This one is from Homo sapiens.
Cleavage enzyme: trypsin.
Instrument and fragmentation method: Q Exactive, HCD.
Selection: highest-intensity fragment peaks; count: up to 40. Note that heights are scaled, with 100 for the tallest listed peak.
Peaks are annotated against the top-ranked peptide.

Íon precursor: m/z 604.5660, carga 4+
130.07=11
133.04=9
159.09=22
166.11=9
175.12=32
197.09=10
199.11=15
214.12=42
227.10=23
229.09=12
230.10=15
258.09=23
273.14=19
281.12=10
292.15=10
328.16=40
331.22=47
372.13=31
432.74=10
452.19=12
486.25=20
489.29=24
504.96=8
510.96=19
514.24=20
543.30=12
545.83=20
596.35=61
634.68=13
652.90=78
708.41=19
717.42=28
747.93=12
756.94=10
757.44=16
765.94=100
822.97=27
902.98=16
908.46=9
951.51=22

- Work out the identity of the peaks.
  y1 +R: 175.12
y2 +R: 331.22
y2 2+: 166.11
y4 +PD: 543.30
y7 2+ +AHL: 432.74
y8 2+ +I: 489.29
y9 2+ +L: 545.83
y10 2+ +T: 596.35
y11 2+ +L: 652.90
y12 2+ +E: 717.42
y13 2+ +P: 765.94
y13 3+: 510.96
y14 2+ +N: 822.97
y15 2+ +C(+57.02): 902.98
y16 2+ +P: 951.51
y16 3+: 634.68
b2 +VN: 214.12
b3 +N: 328.16
b4 +W: 514.24
y12-H2O 2+: 708.41
y13-H2O 2+: 756.94
y13-NH3 2+: 757.44
b2-NH3: 197.09
a4: 486.25
internal PE-CO: 199.11
internal PE: 227.10
internal NN: 229.09
internal PC(+57.02)-CO: 230.10
internal PC(+57.02): 258.09
internal PC(+57.02)N: 372.13
imm. C(cam): 133.04
imm. W: 159.09

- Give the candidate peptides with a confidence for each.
  VNNWPC(+57.02)NPELTLIAHLPDRR
Confidence: 99%
Competing matches: n/a

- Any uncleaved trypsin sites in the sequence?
  The sequence shows 1: after R19.

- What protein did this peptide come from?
  Phosphoenolpyruvate carboxykinase, cytosolic [GTP] (PCK1, P35558), residues 207 to 226.

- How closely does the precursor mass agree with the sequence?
  Expected m/z 604.5642; deviation +3.0 ppm.

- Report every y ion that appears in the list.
  y1, y2, y4, y7, y8, y9, y10, y11, y12, y13, y14, y15 and y16.